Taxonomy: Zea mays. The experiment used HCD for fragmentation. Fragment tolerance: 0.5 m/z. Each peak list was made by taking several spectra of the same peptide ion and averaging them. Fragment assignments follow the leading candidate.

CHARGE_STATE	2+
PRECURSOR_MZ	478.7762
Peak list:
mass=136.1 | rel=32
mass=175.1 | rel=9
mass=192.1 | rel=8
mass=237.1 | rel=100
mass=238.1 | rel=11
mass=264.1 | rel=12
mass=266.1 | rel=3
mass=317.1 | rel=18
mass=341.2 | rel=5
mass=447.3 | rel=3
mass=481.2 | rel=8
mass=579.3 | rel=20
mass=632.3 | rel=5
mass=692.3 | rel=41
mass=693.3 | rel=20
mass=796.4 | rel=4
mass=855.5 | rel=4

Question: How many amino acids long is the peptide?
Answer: 8 amino acid residues.

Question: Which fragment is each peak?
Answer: 317.1 [y3 +GLK]; 579.3 [y5 +VY]; 692.3 [y6 +I]; 855.5 [y7 +Y]; 237.1 [a2]; 136.1 [immonium Y]; 693.3 [y6+i]

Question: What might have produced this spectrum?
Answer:
* TYIVYGLK 99%

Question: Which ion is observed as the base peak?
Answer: The peak at m/z 237.1 is a2: the first 2 residues (TY), charge 1+, minus CO.

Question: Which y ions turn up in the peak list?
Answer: y3, y5, y6 and y7.

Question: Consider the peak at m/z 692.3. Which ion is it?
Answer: Peak m/z 692.3 -> y6: the last 6 residues (IVYGLK), charge 1+.